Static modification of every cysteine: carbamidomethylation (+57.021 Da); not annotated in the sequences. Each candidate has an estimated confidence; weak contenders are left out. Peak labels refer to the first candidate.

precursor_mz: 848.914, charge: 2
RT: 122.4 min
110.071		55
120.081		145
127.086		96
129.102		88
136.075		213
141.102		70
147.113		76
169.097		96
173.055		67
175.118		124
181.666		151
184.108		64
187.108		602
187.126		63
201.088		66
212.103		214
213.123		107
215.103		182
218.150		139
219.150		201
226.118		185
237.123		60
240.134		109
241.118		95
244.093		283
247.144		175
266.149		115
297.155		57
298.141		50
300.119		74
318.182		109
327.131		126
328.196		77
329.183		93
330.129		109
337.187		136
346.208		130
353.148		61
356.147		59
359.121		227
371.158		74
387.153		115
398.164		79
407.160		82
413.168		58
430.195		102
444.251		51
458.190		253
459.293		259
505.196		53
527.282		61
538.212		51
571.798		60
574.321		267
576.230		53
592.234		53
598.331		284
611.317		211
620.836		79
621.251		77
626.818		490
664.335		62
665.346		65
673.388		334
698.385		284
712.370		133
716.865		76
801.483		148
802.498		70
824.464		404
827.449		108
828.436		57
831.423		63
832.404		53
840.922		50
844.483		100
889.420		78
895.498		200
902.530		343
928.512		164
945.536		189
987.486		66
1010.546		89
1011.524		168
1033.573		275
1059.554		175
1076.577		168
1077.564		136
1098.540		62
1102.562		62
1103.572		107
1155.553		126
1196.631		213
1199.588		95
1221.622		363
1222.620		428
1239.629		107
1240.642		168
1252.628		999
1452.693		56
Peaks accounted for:
129.102	y1-18
136.075	immonium Y
147.113	y1
187.108	a2
215.103	b2
218.150	y2
244.093	internal-DGA
328.196	y3-18
329.183	y3-17
330.129	b3
346.208	y3
387.153	b4
430.195	a5
458.190	b5
459.293	y4
574.321	y5
611.317	y10-18^2+
621.251	b6
673.388	y6
844.483	y7
928.512	y8-17
945.536	y8
1059.554	y9-17
1076.577	y9
1221.622	y10-18
1222.620	y10-17
1239.629	y10
Proposed sequence: DVDGAYMTK(+43.01)VDLQAK
Certainty: high
Lower-ranked matches: none found
Mods: carbamylation on K9; Molecular formula: C72H117N19O26S; Matched intensity: 36%; Cleavages seen: 13 of 14; From protein: Keratin, type II cytoskeletal 1 (KRT1, P04264); Location: 290-304; Protein's organism: Homo sapiens; Neutral mass: 1695.813 Da; Stretches of unproven order: D1-V2

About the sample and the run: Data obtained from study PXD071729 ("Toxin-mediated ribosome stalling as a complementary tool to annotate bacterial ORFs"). Biological source: Mycobacterium tuberculosis H37Rv. Proteolysis: trypsin. The measurements were made on Orbitrap Eclipse.